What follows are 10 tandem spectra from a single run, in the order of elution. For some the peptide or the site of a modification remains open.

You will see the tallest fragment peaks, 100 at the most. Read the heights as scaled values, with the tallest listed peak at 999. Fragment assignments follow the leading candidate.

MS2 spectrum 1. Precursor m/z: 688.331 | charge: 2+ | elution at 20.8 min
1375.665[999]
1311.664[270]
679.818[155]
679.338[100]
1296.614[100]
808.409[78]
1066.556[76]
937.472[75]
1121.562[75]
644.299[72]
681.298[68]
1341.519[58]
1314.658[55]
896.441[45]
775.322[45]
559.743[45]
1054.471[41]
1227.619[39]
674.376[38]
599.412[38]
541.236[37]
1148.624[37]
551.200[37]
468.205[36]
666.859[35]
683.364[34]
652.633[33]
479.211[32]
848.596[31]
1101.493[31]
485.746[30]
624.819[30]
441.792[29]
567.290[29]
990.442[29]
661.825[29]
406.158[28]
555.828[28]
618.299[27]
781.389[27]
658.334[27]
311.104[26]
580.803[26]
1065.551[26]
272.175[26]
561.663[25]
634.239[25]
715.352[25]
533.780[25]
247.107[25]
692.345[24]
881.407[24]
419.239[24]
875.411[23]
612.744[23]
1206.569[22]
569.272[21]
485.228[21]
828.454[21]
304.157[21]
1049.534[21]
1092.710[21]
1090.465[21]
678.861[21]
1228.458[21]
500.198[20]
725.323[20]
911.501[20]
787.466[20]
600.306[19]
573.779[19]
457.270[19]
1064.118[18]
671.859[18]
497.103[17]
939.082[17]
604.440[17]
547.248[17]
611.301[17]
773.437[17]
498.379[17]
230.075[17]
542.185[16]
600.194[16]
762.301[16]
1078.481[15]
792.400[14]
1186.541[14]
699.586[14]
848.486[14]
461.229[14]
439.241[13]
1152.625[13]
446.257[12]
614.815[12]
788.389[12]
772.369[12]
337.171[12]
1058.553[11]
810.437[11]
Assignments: 808.41 is y6, 937.47 is y7 +E, 1065.55 is y8 +K, 311.10 is b2 +YM[Oxidation], 1101.49 is b8, 247.11 is b2-CH4SO, 679.34 is p-H2O++, 679.82 is p-NH3++
Sequence: YM[Oxidation]KELEQYQK 0.90

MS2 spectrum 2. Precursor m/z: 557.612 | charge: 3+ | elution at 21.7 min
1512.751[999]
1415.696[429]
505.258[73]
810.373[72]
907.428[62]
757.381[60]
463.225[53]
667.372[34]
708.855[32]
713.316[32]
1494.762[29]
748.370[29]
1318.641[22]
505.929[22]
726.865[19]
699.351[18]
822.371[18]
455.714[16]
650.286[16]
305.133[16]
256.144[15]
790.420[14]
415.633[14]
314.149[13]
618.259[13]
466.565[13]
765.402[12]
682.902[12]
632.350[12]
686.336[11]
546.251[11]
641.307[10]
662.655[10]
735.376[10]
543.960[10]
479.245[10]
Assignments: 463.23 is y5, 713.32 is y7 +SY, 810.37 is y8 +P, 907.43 is y9 +P, 1318.64 is y13, 1415.70 is y14 +P, 1512.75 is y15 +P, 305.13 is y6-NH3++, 699.35 is y14-H2O++, 748.37 is y15-NH3++
Sequence: SAPPTRGPPPSYGGSSR 0.90

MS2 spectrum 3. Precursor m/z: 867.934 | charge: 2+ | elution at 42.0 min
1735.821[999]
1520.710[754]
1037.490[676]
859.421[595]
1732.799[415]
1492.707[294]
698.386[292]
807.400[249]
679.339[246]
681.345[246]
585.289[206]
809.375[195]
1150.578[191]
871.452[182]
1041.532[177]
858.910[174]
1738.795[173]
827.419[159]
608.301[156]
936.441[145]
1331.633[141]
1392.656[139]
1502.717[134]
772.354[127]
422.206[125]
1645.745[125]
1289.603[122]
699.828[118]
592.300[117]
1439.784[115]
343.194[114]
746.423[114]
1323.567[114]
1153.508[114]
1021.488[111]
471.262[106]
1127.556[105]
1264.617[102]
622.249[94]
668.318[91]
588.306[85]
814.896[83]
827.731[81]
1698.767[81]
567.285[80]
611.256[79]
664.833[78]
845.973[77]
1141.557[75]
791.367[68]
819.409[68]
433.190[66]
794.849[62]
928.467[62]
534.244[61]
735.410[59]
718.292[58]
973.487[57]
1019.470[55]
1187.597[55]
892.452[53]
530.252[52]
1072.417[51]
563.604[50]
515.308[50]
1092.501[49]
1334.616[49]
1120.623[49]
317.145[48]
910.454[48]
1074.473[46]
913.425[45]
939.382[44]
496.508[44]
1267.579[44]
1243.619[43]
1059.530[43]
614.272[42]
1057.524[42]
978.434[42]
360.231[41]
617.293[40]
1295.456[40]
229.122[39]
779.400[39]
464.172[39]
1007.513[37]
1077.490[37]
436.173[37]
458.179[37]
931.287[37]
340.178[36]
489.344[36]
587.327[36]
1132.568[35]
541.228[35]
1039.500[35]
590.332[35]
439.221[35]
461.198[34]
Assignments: 422.21 is y3 +M[Oxidation]QK, 608.30 is y5 +SV, 679.34 is y6 +A, 807.40 is y7 +Q, 936.44 is y8 +E, 1037.49 is y9 +T, 1150.58 is y10 +I, 1264.62 is y11 +N, 1392.66 is y12 +Q, 1520.71 is y13 +Q, 343.19 is b3 +TIQ, 471.26 is b4 +Q, 585.29 is b5 +N, 698.39 is b6 +I, 928.47 is b8 +TE, 1127.56 is b10 +QA, 973.49 is y9-CH4SO, 1019.47 is y9-H2O, 1132.57 is y10-H2O, 1502.72 is y13-H2O, 567.29 is b5-H2O, 681.35 is b6-NH3, 910.45 is b8-H2O, 1039.50 is b9-NH3, 859.42 is p-NH3++
Sequence: TIQQNITEQASVM[Oxidation]QK 0.99

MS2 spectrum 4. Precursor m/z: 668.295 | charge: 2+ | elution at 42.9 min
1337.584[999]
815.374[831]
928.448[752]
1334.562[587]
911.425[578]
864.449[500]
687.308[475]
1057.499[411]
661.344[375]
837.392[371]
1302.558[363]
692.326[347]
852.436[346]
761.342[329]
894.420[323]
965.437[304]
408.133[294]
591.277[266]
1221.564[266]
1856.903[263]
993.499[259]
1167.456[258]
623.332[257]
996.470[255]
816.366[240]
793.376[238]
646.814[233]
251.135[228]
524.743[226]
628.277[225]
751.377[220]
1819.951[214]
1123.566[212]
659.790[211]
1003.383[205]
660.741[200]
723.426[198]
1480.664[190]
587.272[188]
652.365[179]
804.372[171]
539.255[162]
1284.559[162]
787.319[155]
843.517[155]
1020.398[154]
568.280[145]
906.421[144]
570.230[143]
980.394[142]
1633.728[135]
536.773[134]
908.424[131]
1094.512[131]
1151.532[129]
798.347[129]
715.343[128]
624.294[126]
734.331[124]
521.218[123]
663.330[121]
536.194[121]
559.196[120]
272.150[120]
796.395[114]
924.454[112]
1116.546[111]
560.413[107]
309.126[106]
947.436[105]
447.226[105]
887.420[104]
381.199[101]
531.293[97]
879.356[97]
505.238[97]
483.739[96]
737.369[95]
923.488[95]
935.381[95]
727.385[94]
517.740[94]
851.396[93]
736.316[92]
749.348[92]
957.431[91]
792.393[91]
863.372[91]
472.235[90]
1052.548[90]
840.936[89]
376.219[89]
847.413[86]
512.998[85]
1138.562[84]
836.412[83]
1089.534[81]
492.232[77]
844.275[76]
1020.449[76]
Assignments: 687.31 is y5, 815.37 is y6 +Q, 928.45 is y7 +L, 1057.50 is y8 +E, 408.13 is b3 +DYE, 521.22 is b4 +L, 798.35 is y6-NH3, 864.45 is y7-CH4SO, 911.43 is y7-NH3, 993.50 is y8-CH4SO, 879.36 is b7-H2O, 980.39 is b8-H2O, 659.79 is p-NH3++, 472.24 is internal ELQT
Sequence: DYELQTM[Oxidation]TYR 0.90

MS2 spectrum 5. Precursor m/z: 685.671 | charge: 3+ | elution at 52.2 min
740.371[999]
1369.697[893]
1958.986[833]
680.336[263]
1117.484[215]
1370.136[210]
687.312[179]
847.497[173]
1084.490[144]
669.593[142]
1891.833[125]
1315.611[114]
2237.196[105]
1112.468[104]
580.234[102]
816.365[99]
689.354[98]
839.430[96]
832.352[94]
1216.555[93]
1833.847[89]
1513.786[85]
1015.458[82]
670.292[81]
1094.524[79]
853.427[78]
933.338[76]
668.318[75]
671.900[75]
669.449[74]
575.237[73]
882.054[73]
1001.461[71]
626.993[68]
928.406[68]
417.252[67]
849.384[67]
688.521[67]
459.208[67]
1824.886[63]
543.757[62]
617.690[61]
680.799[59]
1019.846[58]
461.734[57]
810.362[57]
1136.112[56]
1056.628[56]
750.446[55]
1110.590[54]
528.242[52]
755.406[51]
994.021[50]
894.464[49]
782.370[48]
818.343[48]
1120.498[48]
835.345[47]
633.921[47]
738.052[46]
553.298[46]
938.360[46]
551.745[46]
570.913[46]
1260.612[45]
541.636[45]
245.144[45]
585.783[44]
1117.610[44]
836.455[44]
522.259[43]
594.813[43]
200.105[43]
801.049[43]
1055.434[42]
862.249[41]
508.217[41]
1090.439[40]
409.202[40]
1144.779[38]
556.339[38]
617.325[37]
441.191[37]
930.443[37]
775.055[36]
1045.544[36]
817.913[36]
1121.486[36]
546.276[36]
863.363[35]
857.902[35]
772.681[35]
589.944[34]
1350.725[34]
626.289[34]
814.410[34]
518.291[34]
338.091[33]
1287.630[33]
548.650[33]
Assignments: 740.37 is y8, 839.43 is y9 +V, 816.37 is b8, 1117.48 is b11 +VSD, 1216.56 is b12 +V, 1315.61 is b13 +V, 626.29 is y7-NH3, 1287.63 is a13
Sequence: DRPGGSM[Oxidation]VVSDVVPGGPAEGR 0.60

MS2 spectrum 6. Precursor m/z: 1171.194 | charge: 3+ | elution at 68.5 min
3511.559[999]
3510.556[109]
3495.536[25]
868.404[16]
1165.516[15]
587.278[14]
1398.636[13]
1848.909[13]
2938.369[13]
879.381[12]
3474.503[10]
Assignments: 587.28 is y5, 879.38 is y7 +YE, 868.40 is y16++, 1848.91 is y17 +L, 2938.37 is y27, 1398.64 is b27++, 1165.52 is p-NH3+++, 3511.56 is p
Sequence: SNDSGIQQSSDDGRESLPSTVSANSLYEPEGER 0.60

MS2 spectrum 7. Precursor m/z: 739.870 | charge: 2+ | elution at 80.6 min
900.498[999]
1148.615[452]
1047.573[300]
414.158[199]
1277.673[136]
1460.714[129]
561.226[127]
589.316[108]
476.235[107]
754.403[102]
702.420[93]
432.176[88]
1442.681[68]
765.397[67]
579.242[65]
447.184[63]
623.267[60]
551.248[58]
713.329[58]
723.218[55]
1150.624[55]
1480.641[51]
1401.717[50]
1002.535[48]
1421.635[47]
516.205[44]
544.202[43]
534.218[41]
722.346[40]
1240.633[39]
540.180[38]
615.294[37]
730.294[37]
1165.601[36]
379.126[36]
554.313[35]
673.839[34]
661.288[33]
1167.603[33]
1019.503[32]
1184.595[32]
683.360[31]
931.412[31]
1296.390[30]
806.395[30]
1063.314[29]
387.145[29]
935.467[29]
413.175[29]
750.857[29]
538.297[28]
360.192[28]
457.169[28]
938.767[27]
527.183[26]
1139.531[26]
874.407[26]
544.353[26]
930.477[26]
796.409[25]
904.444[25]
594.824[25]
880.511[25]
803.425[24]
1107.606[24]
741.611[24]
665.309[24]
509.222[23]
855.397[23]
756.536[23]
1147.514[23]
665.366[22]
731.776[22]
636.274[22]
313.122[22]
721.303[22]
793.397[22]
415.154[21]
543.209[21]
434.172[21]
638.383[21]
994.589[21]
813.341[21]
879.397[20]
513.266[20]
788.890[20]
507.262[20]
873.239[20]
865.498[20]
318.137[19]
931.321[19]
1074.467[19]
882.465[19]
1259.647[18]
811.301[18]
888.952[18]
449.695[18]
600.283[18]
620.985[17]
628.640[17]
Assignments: 476.24 is y4, 589.32 is y5 +L, 900.50 is y8 +PTI, 1047.57 is y9 +F, 1148.62 is y10 +T, 1277.67 is y11 +E, 432.18 is b4, 579.24 is b5 +F, 1259.65 is y11-H2O, 673.84 is y12-H2O++, 414.16 is b4-H2O, 415.15 is b4-NH3, 561.23 is b5-H2O, 551.25 is a5, 683.36 is internal PTILEE
Sequence: NSETFPTILEEAK 0.99

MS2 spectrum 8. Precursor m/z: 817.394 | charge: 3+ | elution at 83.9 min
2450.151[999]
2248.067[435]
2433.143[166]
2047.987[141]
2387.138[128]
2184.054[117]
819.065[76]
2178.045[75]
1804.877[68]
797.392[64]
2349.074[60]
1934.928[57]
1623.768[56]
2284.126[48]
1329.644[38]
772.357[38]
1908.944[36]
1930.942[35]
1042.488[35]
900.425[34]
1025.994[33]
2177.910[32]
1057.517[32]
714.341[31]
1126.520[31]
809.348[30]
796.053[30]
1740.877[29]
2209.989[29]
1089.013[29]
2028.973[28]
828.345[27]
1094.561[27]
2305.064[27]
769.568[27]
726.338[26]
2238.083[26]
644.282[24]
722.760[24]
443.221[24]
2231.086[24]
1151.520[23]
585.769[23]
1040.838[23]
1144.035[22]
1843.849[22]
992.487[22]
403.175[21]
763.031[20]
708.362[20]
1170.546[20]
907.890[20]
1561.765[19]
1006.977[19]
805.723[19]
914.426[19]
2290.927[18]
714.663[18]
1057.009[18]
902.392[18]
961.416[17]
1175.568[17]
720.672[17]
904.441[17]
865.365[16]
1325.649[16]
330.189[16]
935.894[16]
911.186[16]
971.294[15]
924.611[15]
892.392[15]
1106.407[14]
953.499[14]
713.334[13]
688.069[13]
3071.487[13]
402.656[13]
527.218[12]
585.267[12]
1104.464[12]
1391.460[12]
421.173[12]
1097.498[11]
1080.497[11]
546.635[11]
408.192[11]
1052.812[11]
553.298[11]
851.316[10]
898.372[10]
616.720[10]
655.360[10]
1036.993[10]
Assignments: 408.19 is y3 +M[Oxidation]NK, 713.33 is y6 +AAY, 828.35 is y7 +D, 1170.55 is y10 +KDV, 585.77 is y10++, 1804.88 is y15, 2047.99 is y17 +NE, 1089.01 is y18++ +E, 726.34 is y18+++, 2248.07 is y19 +A, 2349.07 is y20 +T, 403.18 is b4, 892.39 is b8, 1740.88 is y15-CH4SO, 1057.01 is y18-CH4SO++, 1080.50 is y18-NH3++, 2184.05 is y19-CH4SO, 1144.04 is b20-NH3++, 796.05 is p-CH4SO+++, 2450.15 is p, 1057.52 is y18-CH4SO++ isotope
Sequence: TTAENEFVM[Oxidation]LKKDVDAAYM[Oxidation]NK 0.99

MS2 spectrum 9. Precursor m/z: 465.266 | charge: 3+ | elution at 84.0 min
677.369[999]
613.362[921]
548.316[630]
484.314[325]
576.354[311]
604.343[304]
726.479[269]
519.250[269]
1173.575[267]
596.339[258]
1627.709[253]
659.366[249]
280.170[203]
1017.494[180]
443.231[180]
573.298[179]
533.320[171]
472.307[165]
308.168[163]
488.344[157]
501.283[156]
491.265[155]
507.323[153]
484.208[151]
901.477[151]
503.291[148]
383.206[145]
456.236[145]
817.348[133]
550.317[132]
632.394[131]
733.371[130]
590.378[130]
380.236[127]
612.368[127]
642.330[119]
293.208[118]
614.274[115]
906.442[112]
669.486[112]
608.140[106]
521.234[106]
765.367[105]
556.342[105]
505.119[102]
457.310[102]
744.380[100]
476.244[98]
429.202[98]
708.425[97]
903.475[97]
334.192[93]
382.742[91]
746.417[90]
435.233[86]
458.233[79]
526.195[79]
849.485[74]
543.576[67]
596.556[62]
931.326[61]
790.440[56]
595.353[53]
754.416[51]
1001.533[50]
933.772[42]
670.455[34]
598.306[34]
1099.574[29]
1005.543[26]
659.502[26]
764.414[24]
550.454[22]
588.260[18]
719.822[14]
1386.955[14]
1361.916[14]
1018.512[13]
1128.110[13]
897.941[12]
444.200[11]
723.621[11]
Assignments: 435.23 is y3 +M[Oxidation]LR, 548.32 is y4 +L, 677.37 is y5 +E, 790.44 is y6 +I, 1005.54 is y8 +SQ, 604.34 is b5, 613.36 is y5-CH4SO, 659.37 is y5-H2O, 901.48 is y7-NH3, 476.24 is internal FSQI
Sequence: LKFSQIELM[Oxidation]LR 0.99

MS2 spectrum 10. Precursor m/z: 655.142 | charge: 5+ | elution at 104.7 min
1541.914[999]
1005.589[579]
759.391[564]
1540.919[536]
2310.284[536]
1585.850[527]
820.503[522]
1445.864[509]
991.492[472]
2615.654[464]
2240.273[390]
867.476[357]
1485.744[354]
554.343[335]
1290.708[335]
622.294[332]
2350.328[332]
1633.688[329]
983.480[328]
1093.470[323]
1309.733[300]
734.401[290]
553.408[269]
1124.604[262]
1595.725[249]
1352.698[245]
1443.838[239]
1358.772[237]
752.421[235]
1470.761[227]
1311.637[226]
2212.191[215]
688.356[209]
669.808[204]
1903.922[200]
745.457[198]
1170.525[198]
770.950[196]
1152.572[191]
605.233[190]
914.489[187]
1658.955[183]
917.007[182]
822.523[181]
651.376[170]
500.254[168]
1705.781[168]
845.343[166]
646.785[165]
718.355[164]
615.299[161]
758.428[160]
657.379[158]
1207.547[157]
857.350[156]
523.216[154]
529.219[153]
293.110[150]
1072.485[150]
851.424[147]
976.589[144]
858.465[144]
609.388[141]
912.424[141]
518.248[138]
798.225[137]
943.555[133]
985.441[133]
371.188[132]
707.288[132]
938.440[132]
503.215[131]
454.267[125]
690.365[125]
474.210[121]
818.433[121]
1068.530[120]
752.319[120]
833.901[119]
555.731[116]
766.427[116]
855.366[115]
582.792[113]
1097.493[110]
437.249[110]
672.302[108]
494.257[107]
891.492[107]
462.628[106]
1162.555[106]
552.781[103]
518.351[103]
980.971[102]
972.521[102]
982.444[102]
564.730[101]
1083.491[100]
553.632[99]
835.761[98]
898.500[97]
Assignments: 820.50 is y7, 1005.59 is y9 +GQ, 609.39 is y11++ +LV, 1443.84 is y13 +PE, 1540.92 is y14 +P, 770.95 is y14++, 1170.53 is b10, 1162.56 is b21++
Sequence: FGRDM[Oxidation]ETIGFAVYEVPPELVGQPAVHLKR 0.90

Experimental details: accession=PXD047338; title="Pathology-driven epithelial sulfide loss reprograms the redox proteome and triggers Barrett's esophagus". Origin (species): Homo sapiens. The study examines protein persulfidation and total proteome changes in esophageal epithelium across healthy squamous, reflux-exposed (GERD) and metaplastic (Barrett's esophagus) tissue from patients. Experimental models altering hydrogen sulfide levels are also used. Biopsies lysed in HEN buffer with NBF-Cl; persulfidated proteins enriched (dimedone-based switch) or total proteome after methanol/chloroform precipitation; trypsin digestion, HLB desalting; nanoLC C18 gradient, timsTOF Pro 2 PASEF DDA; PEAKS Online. The sample: material: esophageal biopsy. Digestion: trypsin. Acquired on timsTOF Pro 2.